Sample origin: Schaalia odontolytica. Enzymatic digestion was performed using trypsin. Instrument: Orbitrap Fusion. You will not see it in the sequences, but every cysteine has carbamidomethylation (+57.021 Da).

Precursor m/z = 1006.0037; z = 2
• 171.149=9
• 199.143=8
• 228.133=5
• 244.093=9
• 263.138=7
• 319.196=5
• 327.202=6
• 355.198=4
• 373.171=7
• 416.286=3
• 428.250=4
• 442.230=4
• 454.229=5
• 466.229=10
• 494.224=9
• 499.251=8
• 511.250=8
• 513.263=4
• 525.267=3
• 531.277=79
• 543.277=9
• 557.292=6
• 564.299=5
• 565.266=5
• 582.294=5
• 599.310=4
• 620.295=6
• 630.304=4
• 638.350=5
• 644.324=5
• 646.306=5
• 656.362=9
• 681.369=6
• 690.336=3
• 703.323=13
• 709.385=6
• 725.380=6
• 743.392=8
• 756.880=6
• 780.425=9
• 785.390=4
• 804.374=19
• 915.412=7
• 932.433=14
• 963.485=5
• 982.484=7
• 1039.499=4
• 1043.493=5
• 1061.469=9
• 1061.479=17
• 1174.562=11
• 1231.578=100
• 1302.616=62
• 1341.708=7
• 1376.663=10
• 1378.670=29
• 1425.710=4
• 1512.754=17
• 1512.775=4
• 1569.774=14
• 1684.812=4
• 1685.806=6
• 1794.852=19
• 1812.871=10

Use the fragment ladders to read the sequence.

From precursor m/z 1006.0037 and charge 2+, the neutral mass comes to 2009.993 Da.

For the y series, read from the C-terminus and start from water plus a proton (19.018):
y? 319.196: +300.178 = an open gap
y? 531.277: +212.081 = a gap consistent with D + P
y? 646.306: +115.029 = D
y? 703.323: +57.017 = G
y? 804.374: +101.051 = T
y? 932.433: +128.059 = Q
y? 1061.479: +129.046 = E
y? 1174.562: +113.083 = L/I
y? 1231.578: +57.016 = G
y? 1302.616: +71.038 = A
y? 1512.754: +210.138 = a gap consistent with L/I + P
y? 1569.774: +57.020 = G
y? 1684.812: +115.038 = D
y? 1812.871: +128.059 = Q
Last y ion to whole peptide (MH+): 198.13 = perhaps V + V

The b series is read from the N-terminus and starts from a proton (1.007):
b2 199.143: +198.136 = perhaps V + V
b3 327.202: +128.059 = Q
b4 442.230: +115.028 = D
b5 499.251: +57.021 = G
b7 709.385: +210.134 = a gap consistent with L/I + P
b8 780.425: +71.040 = A

That gives [198.136]QDG[210.134]AGLEQTGD[212.081][300.178]; these steps do not settle the rest. Any L could be I.

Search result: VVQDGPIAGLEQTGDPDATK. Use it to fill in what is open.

The gap of 198.136 is VV, calculated 198.137.
The gap of 210.134 is PI, calculated 210.137.
The gap of 212.081 is PD, calculated 212.080.
The gap of 300.178 is ATK, calculated 300.180.
Total: 2009.991 Da calculated, 2009.993 Da from the precursor.

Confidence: 0.99
Annotation: 171.149 -> a2, 199.143 -> b2, 228.133 -> internal-VQ, 244.093 -> internal-QD, 319.196 -> y3, 327.202 -> b3, 442.230 -> b4, 499.251 -> b5, 513.263 -> y5-H2O, 531.277 -> y5, 646.306 -> y6, 703.323 -> y7, 709.385 -> b7, 756.880 -> y15++, 780.425 -> b8, 785.390 -> y16++, 804.374 -> y8, 915.412 -> y9-NH3, 932.433 -> y9, 1061.479 -> y10, 1174.562 -> y11, 1231.578 -> y12, 1302.616 -> y13, 1512.754 -> y15, 1569.774 -> y16, 1684.812 -> y17, 1685.806 -> y17 iso1, 1794.852 -> y18-H2O, 1812.871 -> y18